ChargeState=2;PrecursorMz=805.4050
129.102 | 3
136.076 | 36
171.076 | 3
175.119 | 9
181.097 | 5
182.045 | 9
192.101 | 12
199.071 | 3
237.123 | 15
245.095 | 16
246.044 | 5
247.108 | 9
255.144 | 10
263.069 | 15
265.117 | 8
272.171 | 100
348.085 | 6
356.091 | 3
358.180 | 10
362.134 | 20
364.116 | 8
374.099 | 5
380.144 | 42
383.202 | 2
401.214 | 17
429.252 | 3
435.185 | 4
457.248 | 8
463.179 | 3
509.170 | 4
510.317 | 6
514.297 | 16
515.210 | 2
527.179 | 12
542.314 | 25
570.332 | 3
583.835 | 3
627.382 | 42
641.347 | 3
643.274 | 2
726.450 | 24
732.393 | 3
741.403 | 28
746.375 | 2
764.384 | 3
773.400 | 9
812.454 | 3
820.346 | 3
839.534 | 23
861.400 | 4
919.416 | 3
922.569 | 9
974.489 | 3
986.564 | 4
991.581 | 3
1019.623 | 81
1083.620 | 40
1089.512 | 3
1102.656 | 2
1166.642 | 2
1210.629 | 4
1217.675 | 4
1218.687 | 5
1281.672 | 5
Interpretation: YTDM[+15.9949]PM[+15.9949]LVLLEPR
P(correct): 99%
Modified residues: oxidation on M4 and oxidation on M6
Molecular formula: C71H116N16O22S2
Calculated mass: 1608.7892 Da
Mass error: +3.9 ppm
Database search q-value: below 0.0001
Order taken from the database: Y1-T2
Assigned peaks:
175.12	y1 +R
272.17	y2 +P
401.21	y3 +E
514.30	y4 +L
627.38	y5 +L
726.45	y6 +V
839.53	y7 +L
986.56	y8 +M[+15.9949]
1083.62	y9 +P
542.31	y9^2+
265.12	b2 +YT
380.14	b3 +D
527.18	b4 +M[+15.9949]
255.14	y2-NH3
383.20	y3-H2O
922.57	y8-CH4SO
1019.62	y9-CH4SO
510.32	y9-CH4SO^2+
247.11	b2-H2O
362.13	b3-H2O
463.18	b4-CH4SO
509.17	b4-H2O
919.42	b8-CH4SO
237.12	a2
773.40	precursor-CH4SO^2+
245.10	internal-M[+15.9949]P
263.07	internal-DM[+15.9949]
358.18	internal-PM[+15.9949]L
364.12	internal-TDM[+15.9949]
457.25	internal-PM[+15.9949]LV
570.33	internal-PM[+15.9949]LVL
136.08	imm Y

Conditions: The proteins underwent trypsin digestion. Instrument used: Q Exactive. Fragmentation used: HCD.